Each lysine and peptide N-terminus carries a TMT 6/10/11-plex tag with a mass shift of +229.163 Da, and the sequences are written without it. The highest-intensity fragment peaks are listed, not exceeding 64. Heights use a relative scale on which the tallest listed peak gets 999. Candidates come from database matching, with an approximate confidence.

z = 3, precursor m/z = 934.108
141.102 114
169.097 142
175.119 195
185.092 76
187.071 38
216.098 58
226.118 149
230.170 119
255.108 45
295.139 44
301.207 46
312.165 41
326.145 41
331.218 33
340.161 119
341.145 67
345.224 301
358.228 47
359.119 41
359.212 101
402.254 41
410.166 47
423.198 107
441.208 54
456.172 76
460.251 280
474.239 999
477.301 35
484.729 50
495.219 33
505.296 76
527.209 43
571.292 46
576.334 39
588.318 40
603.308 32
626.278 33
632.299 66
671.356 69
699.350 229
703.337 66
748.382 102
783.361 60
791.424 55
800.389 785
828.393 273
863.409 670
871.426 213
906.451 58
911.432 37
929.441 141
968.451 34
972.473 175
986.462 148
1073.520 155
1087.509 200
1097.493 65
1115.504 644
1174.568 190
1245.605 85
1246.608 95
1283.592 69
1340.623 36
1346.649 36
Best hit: EDPQETGEPAGNTATTTAPAGDDAVR, probability 0.99
Mods: only the fixed ones | Chemical formula: C111[13C]4H183N32[15N]O48 | Calculated mass: 2799.2998 Da | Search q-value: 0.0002 | From protein: Eukaryotic translation initiation factor 4E1 (eIF4E1, P48598) | Location: 49-74 | Species: Drosophila melanogaster | Residues the ladder does not order: P9-A10, G21-D22, A24-V25
Matched peaks: 141.102 -> int PA-CO | 169.097 -> int PA | 175.119 -> y1+ | 187.071 -> int GE | 216.098 -> int NT | 226.118 -> int PQ | 230.170 -> intact tag | 331.218 -> a1+ | 340.161 -> int PAGN | 341.145 -> int DPQ | 345.224 -> y3+ | 359.119 -> int AGDD | 359.212 -> b1+ | 441.208 -> int PAGNT | 456.172 -> int PAGDD | 460.251 -> y4+ | 474.239 -> b2+ | 527.209 -> int PAGDDA | 571.292 -> b3+ | 632.299 -> y6+ | 671.356 -> a4+ | 699.350 -> b4+ | 703.337 -> y7+ | 783.361 -> y8-NH3+ | 800.389 -> y8+ | 828.393 -> b5+ | 871.426 -> y9+ | 911.432 -> b6-H2O+ | 929.441 -> b6+ | 968.451 -> b7-H2O+ | 972.473 -> y10+ | 986.462 -> b7+ | 1073.520 -> y11+ | 1087.509 -> a8+ | 1097.493 -> b8-H2O+ | 1115.504 -> b8+ | 1174.568 -> y12+ | 1245.605 -> y13+ | 1246.608 -> y13+ isotope | 1283.592 -> b10+ | 1340.623 -> b11+ | 1346.649 -> y14+

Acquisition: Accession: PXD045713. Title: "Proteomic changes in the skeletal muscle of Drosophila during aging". Biological source: Drosophila melanogaster. Sample details: run type: fraction series; strain: w1118; material: thorax (skeletal muscle), male; mixed conditions: age 1 week and 8 weeks; fraction: 8. The sample was digested using trypsin. The peptide ions were fragmented by HCD; the mass spectrometer was Orbitrap Fusion.